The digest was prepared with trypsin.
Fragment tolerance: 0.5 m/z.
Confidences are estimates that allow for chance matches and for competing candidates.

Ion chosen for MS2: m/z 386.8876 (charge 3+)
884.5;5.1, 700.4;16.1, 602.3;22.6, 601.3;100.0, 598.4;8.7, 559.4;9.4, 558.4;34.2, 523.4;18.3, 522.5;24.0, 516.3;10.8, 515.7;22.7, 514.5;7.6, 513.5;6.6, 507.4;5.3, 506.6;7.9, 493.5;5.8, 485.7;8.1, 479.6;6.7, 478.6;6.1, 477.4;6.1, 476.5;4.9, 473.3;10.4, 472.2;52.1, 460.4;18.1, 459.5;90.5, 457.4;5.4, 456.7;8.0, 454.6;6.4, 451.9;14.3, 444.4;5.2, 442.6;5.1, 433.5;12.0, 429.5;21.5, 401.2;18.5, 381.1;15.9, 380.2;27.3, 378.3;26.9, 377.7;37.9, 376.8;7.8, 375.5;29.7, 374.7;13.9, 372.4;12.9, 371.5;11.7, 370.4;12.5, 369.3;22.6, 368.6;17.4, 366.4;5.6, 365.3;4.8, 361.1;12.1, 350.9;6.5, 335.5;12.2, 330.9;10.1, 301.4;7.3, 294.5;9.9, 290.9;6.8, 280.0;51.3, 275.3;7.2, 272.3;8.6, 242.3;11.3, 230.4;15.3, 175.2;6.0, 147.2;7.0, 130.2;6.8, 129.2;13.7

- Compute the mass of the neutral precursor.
  Mass (neutral) 1157.641 Da, computed as (m/z − 1.00728) × 3.

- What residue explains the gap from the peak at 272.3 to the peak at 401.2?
  The interval measures 128.9 and matches glutamate (E), residue mass 129.0.

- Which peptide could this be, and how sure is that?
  {"RDEAEVALKK": 0.99}

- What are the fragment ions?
  147.2 = y1+, 272.3 = b2+, 275.3 = y2+, 280.0 = y5++, 301.4 = b5++, 350.9 = b6++, 401.2 = b3+, 444.4 = y8++, 459.5 = y4+, 460.4 = y4+ isotope, 472.2 = b4+, 473.3 = b4+ isotope, 558.4 = y5+, 559.4 = y5+ isotope, 601.3 = b5+, 602.3 = b5+ isotope, 700.4 = b6+, 884.5 = b8+

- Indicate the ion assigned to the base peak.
  The peak at m/z 601.3 comes from b5+, that is, the first 5 residues (RDEAE), charge 1+.

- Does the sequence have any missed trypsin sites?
  The peptide has 2, after R1 and K9.

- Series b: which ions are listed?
  b2, b3, b4, b5, b6 and b8.